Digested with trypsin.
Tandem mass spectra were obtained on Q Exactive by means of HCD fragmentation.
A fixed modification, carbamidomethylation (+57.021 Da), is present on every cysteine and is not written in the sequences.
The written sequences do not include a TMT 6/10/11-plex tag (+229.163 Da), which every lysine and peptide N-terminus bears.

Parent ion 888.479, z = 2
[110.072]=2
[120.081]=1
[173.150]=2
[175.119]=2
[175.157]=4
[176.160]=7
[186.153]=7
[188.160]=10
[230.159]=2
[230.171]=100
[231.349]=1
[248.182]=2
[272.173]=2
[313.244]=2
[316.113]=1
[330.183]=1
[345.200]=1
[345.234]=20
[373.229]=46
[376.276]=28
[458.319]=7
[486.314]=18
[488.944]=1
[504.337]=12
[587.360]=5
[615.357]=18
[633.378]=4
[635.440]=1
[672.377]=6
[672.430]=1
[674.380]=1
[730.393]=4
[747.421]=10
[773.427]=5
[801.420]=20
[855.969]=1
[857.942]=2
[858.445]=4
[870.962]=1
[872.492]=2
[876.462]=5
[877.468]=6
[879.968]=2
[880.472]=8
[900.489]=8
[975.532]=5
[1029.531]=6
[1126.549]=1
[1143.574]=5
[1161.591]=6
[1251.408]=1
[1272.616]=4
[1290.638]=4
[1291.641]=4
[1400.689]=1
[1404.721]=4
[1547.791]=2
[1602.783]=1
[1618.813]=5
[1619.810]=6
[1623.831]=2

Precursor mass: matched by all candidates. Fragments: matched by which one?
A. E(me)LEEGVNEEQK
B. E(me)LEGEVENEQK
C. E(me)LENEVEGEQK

Final answer: B, E(me)LEGEVENEQK.

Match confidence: very likely, 90%
Interpreted peaks: 230.171 [tag ion], 316.113 [internal-EGE], 345.234 [a1], 373.229 [b1], 376.276 [y1], 458.319 [a2], 486.314 [b2], 504.337 [y2], 587.360 [a3], 615.357 [b3], 633.378 [y3], 672.377 [b4], 730.393 [y4-NH3], 747.421 [y4], 773.427 [a5], 801.420 [b5], 858.445 [y5-H2O], 872.492 [a6], 876.462 [y5], 879.968 [prec-NH3^2], 900.489 [b6], 975.532 [y6], 1029.531 [b7], 1126.549 [b8-NH3], 1143.574 [b8], 1161.591 [y8], 1272.616 [b9], 1290.638 [y9], 1291.641 [y9 13C]